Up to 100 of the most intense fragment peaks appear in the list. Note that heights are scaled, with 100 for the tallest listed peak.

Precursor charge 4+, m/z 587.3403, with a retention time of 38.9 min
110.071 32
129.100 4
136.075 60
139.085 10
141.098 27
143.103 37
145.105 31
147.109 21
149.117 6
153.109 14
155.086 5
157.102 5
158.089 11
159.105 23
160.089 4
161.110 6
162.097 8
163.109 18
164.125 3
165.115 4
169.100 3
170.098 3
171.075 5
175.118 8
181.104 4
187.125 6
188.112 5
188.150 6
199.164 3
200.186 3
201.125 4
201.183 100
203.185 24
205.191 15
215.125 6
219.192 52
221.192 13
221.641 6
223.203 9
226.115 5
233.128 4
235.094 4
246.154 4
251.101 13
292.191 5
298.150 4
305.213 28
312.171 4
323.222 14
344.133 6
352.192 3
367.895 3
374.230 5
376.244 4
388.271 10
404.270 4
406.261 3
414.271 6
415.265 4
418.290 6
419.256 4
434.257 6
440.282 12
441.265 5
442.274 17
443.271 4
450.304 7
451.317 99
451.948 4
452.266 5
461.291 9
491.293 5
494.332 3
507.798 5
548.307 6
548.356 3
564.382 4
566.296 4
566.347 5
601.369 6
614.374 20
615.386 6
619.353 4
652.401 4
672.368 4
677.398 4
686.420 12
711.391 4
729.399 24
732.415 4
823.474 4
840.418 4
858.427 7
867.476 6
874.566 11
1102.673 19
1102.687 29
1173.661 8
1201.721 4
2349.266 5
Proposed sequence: [iTRAQ8plex]-HK[iTRAQ8plex]LDVTSVEDYK[iTRAQ8plex]
Probability correct: 99%
Alternative assignments: none
Modified residues: an iTRAQ 8-plex tag on the N-terminus, an iTRAQ 8-plex tag on K2 and an iTRAQ 8-plex tag on K12 | Formula: C84[13C]21H172N25[15N]3O31 | Error: -1.6 ppm | Intensity explained: 32% | Cleavages seen: 8 of 11 | Protein: T-complex protein 1 subunit epsilon (CCT5, P48643) | Residues: 264-275 | Species: Homo sapiens | Observed mass: 2345.332 Da | Residues the ladder does not order: T6-E9
Matched peaks: 451.317 = y1; 136.075 = immonium Y; 110.071 = immonium H; 1102.687 = b4; 305.213 = whole tag; 729.399 = y3; 614.374 = y2; 442.274 = b1; 686.420 = b7-H2O(2+); 874.566 = b2; 414.271 = a1; 221.641 = b1(2+); 601.369 = b5(2+); 292.191 = b2(3+); 711.391 = y3-H2O; 494.332 = b3(2+)

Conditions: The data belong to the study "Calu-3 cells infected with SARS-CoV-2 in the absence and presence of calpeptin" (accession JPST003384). The sample derives from Homo sapiens. Sample details: strain: Calu-3; material: cells. The digesting enzyme was trypsin. Instrument: TripleTOF 5600.